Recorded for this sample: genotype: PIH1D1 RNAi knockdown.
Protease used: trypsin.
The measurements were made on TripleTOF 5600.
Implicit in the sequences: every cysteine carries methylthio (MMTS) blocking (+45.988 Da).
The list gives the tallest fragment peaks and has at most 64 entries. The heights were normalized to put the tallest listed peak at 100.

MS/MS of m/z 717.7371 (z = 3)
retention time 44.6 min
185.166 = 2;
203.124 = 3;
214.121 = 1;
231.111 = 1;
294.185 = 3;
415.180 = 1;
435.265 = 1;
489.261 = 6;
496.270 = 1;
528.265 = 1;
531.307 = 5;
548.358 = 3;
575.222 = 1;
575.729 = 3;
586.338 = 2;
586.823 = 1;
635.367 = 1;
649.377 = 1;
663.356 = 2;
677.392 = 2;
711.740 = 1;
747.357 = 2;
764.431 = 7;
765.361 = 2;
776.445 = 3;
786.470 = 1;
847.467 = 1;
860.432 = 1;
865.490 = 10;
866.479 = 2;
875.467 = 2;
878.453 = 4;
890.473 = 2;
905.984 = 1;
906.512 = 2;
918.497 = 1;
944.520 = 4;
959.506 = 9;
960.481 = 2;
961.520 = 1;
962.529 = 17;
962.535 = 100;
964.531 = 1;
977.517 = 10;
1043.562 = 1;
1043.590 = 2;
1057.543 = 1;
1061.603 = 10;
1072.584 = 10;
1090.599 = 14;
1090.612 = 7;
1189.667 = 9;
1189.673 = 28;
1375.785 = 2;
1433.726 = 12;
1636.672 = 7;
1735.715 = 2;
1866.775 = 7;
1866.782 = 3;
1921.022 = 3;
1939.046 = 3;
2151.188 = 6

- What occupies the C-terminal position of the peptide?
  Arginine, written R.

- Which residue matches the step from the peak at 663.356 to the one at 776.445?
  Observed 113.089, residue mass 113.084, matched to leucine or isoleucine (L/I).

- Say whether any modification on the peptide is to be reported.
  None to report.

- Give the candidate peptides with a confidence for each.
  {"VLQGQHINSIVPTSELFLR": "99%"}

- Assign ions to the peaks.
  y3 +FLR at 435.265 | y4 +L at 548.358 | y5 +E at 677.392 | y6 +S at 764.431 | y7 +T at 865.490 | y8 +P at 962.529 | y9 +V at 1061.603 | y9^2+ at 531.307 | y12 +NSI at 1375.785 | y16^2+ at 905.984 | y17 +Q at 1939.046 | b6 at 663.356 | b7 +I at 776.445 | b8 +N at 890.473 | b9 +S at 977.517 | b9^2+ at 489.261 | b10 +I at 1090.599 | b11 +V at 1189.667 | y7-18 at 847.467 | y8-18 at 944.520 | y9-18 at 1043.590 | y17-18 at 1921.022 | y17-17^2+ at 961.520 | b9-18 at 959.506 | b9-17 at 960.481 | b10-18 at 1072.584 | b11-18^2+ at 586.338 | b11-17^2+ at 586.823 | b12-17^2+ at 635.367 | a2 at 185.166 | parent-18^3+ at 711.740 | parent at 2151.188 | internal PTSE at 415.180 | internal PTSEL at 528.265 | y7 M+1 at 866.479

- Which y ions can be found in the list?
  y3, y4, y5, y6, y7, y8, y9, y12, y16 and y17.